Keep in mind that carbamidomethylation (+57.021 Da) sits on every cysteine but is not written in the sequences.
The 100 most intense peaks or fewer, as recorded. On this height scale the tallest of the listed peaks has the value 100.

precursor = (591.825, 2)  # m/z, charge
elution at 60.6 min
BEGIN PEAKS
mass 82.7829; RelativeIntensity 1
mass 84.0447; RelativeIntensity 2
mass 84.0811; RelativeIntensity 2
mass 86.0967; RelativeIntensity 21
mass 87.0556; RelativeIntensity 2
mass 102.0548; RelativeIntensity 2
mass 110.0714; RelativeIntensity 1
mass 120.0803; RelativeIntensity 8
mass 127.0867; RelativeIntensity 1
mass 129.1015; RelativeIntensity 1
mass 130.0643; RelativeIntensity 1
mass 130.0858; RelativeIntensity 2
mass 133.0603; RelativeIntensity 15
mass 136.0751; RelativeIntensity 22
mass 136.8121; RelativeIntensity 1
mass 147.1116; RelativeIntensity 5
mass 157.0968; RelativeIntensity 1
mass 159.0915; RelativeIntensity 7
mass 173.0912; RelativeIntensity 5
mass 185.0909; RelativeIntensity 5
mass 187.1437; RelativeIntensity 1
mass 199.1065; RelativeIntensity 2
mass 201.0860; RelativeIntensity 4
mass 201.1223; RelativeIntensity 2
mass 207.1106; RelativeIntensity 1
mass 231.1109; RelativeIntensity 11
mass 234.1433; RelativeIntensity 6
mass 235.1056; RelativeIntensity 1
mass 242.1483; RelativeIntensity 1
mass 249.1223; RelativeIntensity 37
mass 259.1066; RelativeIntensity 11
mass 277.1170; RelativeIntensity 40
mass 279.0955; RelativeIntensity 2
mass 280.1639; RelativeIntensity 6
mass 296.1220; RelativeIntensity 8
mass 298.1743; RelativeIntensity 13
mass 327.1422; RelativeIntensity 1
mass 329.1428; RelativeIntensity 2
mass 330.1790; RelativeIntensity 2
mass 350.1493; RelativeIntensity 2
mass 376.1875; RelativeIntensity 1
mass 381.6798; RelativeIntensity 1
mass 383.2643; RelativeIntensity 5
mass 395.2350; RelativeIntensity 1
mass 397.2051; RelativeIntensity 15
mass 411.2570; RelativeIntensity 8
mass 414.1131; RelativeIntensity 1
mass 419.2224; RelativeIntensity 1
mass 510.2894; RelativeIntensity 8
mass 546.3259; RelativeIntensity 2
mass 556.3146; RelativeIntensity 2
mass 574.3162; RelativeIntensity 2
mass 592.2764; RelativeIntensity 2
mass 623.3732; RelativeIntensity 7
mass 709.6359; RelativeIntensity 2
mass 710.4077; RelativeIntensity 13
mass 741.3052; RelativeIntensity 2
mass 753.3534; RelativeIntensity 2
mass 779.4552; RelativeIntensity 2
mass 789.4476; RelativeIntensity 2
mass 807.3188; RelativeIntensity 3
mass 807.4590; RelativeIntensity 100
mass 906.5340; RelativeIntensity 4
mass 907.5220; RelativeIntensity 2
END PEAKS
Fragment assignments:
147.1116	y1
234.1433	y2
397.2051	y3
510.2894	y4
623.3732	y5
710.4077	y6
807.4590	y7
906.5340	y8
277.1170	b2
376.1875	b3
129.1015	y1-H2O
130.0858	y1-NH3
789.4476	y7-H2O
259.1066	b2-H2O
102.0548	a1
249.1223	a2
157.0968	internal PS-CO
185.0909	internal PS
201.1223	internal SI
280.1639	internal PSI-H2O
298.1743	internal PSI
411.2570	internal PSII
84.0447	immonium E-H2O
84.0811	immonium K-NH3
86.0967	immonium L/I
120.0803	immonium F
136.0751	immonium Y
Putative IDs:
1. EFVPSIIYSK | 99%
PTMs: none
Calculated monoisotopic mass: 1181.6332 Da
Explained intensity: 76%
Backbone bonds with an ion: 8 of 9
Observed mass: 1181.635 Da
Order not fixed by the main ion series: E1-F2

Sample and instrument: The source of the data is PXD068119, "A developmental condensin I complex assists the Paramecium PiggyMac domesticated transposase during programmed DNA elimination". The sample was taken from Paramecium tetraurelia. Digestion of the proteins employed trypsin. For these measurements the instrument was timsTOF Pro 2.